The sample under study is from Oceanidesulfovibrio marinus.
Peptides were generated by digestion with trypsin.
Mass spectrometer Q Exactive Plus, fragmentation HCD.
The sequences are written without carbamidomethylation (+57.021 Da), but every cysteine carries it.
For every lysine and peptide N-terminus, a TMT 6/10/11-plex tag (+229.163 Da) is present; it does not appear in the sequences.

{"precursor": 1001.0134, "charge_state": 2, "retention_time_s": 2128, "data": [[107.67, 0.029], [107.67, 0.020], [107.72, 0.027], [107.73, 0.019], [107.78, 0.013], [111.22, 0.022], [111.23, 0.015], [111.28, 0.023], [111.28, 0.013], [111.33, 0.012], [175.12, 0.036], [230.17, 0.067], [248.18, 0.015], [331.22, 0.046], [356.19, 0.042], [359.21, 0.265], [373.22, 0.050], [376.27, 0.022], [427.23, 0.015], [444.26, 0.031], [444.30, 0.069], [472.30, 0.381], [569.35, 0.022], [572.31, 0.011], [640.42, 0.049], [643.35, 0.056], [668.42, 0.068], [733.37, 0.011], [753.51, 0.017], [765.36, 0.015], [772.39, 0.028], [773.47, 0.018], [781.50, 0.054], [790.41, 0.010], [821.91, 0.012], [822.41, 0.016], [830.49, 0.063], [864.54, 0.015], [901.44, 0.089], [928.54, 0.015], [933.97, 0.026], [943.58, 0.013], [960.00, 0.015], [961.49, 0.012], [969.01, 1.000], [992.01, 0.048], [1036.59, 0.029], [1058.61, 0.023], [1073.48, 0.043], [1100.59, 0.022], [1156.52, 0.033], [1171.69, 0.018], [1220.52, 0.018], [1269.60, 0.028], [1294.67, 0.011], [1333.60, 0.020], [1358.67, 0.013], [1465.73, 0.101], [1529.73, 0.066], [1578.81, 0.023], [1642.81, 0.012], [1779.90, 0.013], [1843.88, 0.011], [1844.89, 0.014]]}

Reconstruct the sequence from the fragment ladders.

From precursor m/z 1001.0134 and charge 2+, the neutral mass comes to 2000.012 Da.

y series, C-terminal residue first, counted from water plus a proton (19.018):
y1 175.12: +156.10 = R
y3 373.22: +198.10 = possibly P + T
y4 444.26: +71.04 = A
y5 572.31: +128.05 = Q
y6 643.35: +71.04 = A
y7 772.39: +129.04 = E
y8 901.44: +129.05 = E
y10 1073.48: +172.04 = possibly D + G
y11 1220.52: +147.04 = M(+15.99)
y12 1333.60: +113.08 = L/I
y14 1529.73: +196.13 = possibly P + V
y15 1642.81: +113.08 = L/I
From: last y ion; to: whole peptide (MH+); difference: 358.21 = E with the terminal +229.16

The b series is read from the N-terminus and starts from a proton (1.007):
b1 359.21: +358.20 = E with the terminal +229.16
b2 472.30: +113.09 = L/I
b3 569.35: +97.05 = P
b4 668.42: +99.07 = V
b5 781.50: +113.08 = L/I
b6 928.54: +147.04 = M(+15.99)
b8 1100.59: +172.05 = possibly D + G
b10 1358.67: +258.08 = tentatively E + E

Result: ELPVLM(+15.99)[172.05 Da]EEAQA[198.10 Da]R, incomplete where a mass is shown. L = Leu or Ile.

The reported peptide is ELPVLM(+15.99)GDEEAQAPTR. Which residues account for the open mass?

172.05 = GD (calculated 172.048)
198.10 = PT (calculated 198.100)
Its calculated mass is 2000.009 Da, and the precursor gives 2000.012.

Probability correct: 99%
Fragment ions:
y1: 175.12
cleaved tag: 230.17
a1: 331.22
y3-NH3: 356.19
b1: 359.21
y3: 373.22
y4-NH3: 427.23
y4: 444.26
a2: 444.30
b2: 472.30
b3: 569.35
y5: 572.31
a4: 640.42
y6: 643.35
b4: 668.42
y14-CH4SO^2: 733.37
a5: 753.51
y14^2: 765.36
y7: 772.39
b5: 781.50
y15^2: 821.91
y15^2 isotope: 822.41
b6-CH4SO: 864.54
y8: 901.44
b6: 928.54
precursor-CH4SO^2: 969.01
precursor-H2O^2: 992.01
b8-CH4SO: 1036.59
y10: 1073.48
b8: 1100.59
y11-CH4SO: 1156.52
y11: 1220.52
y12-CH4SO: 1269.60
b10-CH4SO: 1294.67
y12: 1333.60
b10: 1358.67
y14-CH4SO: 1465.73
y14: 1529.73
y15-CH4SO: 1578.81
y15: 1642.81